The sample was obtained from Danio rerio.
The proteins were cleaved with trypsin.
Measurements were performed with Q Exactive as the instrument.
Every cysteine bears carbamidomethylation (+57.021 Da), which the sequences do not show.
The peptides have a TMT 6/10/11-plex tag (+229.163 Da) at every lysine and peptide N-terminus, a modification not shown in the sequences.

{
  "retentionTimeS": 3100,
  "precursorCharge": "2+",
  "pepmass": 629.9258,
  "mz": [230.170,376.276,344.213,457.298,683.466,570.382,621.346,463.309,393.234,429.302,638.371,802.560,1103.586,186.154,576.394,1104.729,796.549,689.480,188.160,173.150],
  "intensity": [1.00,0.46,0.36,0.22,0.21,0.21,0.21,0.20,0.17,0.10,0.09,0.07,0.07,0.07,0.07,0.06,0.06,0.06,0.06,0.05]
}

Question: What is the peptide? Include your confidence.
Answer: NIILISK, high

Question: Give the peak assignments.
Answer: y1 at 376.28, y2 at 463.31, y3 at 576.39, y4 at 689.48, y5 at 802.56, b1 at 344.21, b2 at 457.30, b3 at 570.38, b4 at 683.47, b5 at 796.55, a2 at 429.30, whole tag at 230.17

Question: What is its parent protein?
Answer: Si:dkey-203a12.5 (spink2.8, A0A0R4IES2), residues 68 to 74 (shared; other genes: 7).

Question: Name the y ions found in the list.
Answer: y1, y2, y3, y4 and y5.

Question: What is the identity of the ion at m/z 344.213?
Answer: At m/z 344.213: b1, corresponding to the first residue (N), charge 1+.

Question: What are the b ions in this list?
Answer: b1, b2, b3, b4 and b5.